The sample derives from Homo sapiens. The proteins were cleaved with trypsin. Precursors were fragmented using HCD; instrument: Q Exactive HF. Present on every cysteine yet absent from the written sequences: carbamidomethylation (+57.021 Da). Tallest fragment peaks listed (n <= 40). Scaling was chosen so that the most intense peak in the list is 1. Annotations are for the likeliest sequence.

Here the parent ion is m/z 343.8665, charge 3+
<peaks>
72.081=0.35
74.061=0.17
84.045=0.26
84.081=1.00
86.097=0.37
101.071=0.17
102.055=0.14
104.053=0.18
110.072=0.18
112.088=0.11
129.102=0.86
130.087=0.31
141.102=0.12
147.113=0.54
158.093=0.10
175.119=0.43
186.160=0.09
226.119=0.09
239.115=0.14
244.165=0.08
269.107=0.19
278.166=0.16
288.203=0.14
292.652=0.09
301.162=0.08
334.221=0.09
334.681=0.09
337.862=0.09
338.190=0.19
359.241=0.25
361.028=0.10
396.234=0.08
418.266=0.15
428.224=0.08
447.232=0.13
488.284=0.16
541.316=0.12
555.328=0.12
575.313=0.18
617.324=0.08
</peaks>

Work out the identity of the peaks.
imm. K-NH3 (84.081), y1+ (175.119), imm. L/I (86.097), imm. E-H2O (84.045), y3+ (359.241), precursor-NH3+++ (338.190), imm. Q (101.071), y4+ (488.284), y2+ (288.203), imm. E (102.055), imm. R-NH3 (112.088), y1-NH3+ (158.093), precursor-H2O+++ (337.862), b3-NH3+ (396.234), y5+ (617.324)

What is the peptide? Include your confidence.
{"RKQEEALR": "99%"}